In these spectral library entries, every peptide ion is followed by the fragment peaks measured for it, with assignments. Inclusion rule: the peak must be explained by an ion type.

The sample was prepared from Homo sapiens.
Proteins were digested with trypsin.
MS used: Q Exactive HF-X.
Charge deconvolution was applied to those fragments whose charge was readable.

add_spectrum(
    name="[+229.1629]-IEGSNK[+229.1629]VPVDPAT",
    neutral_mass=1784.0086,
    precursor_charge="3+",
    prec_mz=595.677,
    ions={120.066: (6, "y1"), 141.102: (10, "internal-PA-28"), 169.097: (19, "internal-PA"), 169.134: (7, "internal-VP-28"), 173.092: (14, "y2-18"), 197.129: (4, "internal-VP"), 213.087: (8, "internal-DP"), 230.170: (61, "intact tag"), 270.145: (17, "y3-18"), 284.124: (6, "internal-DPA"), 288.156: (19, "y3"), 312.156: (24, "internal-PVD"), 315.260: (8, "a1"), 343.255: (10, "b1"), 403.182: (5, "y4"), 472.296: (7, "b2"), 1059.657: (29, "a6"), 1087.652: (100, "b6"), 1158.726: (61, "a7"), 1168.704: (6, "b7-18"), 1186.721: (86, "b7"), 1354.849: (13, "a9"), 1382.842: (13, "b9"), 1497.870: (67, "b10")}
)
Estimated probability: 99%

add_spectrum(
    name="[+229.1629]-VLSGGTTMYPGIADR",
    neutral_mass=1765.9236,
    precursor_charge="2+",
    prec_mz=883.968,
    ions={136.076: (26, "Imm-Y"), 175.119: (57, "y1"), 230.170: (92, "intact tag"), 268.166: (8, "internal-PGI"), 301.244: (28, "a1"), 329.239: (45, "b1"), 442.323: (20, "b2"), 454.229: (7, "internal-PGIAD"), 529.354: (7, "b3"), 611.315: (7, "y6-17"), 628.342: (14, "y6"), 827.484: (8, "b7-18"), 845.494: (11, "b7"), 976.534: (13, "b8"), 1139.597: (13, "b9"), 1238.584: (10, "y12"), 1325.616: (19, "y13"), 1438.700: (29, "y14"), 1766.932: (100, "prec")}
)
Estimated probability: 99%

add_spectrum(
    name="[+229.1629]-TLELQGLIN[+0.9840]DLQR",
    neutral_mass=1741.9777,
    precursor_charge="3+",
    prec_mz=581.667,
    ions={101.071: (14, "Imm-Q"), 102.055: (4, "Imm-E"), 158.092: (5, "y1-17"), 175.119: (20, "y1"), 201.123: (3, "internal-IN[+0.9840]-28"), 229.118: (3, "internal-IN[+0.9840]"), 230.170: (9, "intact tag"), 242.150: (5, "internal-LQ"), 286.151: (8, "y2-17"), 303.177: (4, "y2"), 331.217: (11, "b1"), 344.145: (8, "internal-IN[+0.9840]D"), 416.261: (31, "y3"), 444.302: (21, "b2"), 531.288: (28, "y4"), 545.350: (12, "a3"), 573.345: (100, "b3"), 646.315: (44, "y5"), 658.435: (5, "a4"), 668.419: (4, "b4-18"), 686.429: (33, "b4"), 759.400: (35, "y6"), 814.488: (12, "b5"), 854.486: (4, "b6-17"), 871.511: (36, "b6"), 929.505: (27, "y8"), 1040.538: (4, "y9-17")}
)
Estimated probability: 99%

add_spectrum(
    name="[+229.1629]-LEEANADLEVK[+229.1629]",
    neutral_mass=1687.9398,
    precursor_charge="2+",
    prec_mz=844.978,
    ions={230.170: (72, "intact tag"), 343.254: (14, "b1"), 376.275: (29, "y1"), 472.297: (16, "b2"), 475.344: (19, "y2"), 601.340: (17, "b3"), 717.472: (22, "y4"), 972.484: (28, "b7"), 1214.612: (16, "b9"), 1688.949: (100, "prec")}
)
Estimated probability: 99%